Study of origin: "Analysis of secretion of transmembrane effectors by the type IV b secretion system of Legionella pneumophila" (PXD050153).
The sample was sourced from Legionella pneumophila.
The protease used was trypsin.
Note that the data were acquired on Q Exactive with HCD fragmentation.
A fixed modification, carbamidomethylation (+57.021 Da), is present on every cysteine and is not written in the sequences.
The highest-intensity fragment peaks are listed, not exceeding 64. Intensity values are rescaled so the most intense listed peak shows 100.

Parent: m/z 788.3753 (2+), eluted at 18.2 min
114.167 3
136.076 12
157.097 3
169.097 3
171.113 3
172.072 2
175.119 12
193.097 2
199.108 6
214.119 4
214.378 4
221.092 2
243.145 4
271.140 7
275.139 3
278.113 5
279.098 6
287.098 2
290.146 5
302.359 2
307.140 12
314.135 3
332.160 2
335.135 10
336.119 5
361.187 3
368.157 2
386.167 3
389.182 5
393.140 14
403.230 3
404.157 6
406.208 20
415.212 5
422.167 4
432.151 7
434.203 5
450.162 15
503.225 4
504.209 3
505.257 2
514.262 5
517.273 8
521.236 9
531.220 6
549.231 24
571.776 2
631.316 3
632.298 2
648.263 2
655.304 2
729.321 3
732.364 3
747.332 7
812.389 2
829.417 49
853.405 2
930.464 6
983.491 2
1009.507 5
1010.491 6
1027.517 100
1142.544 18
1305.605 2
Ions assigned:
175.119  y1+ +R
290.146  y2+ +D
403.230  y3+ +I
517.273  y4+ +N
631.316  y5+ +N
732.364  y6+ +T
829.417  y7+ +P
415.212  y7++
930.464  y8+ +T
1027.517  y9+ +P
514.262  y9++
1142.544  y10+ +D
571.776  y10++
1305.605  y11+ +Y
157.097  b2+ +VG
214.119  b3+ +G
271.140  b4+ +G
434.203  b5+ +Y
549.231  b6+ +D
747.332  b8+ +PT
812.389  y7-NH3+
406.208  y7-H2O++
1009.507  y9-H2O+
1010.491  y9-NH3+
505.257  y9-H2O++
531.220  b6-H2O+
729.321  b8-H2O+
243.145  a4+
521.236  a6+
171.113  internal PT-CO
172.072  internal GGG
193.097  internal GY-CO
199.108  internal PT
221.092  internal GY
278.113  internal GGY
279.098  internal YD
314.135  internal DPT
335.135  internal GGGY
336.119  internal GYD
393.140  internal GGYD
655.304  internal PTNNID
136.076  immonium Y
Suggested sequence: VGGGYDPTPTNNIDR
How sure: firm, 99%
Modified residues: none | Formula: C66H102N20O25 | Error: +2.3 ppm | Explained intensity: 81%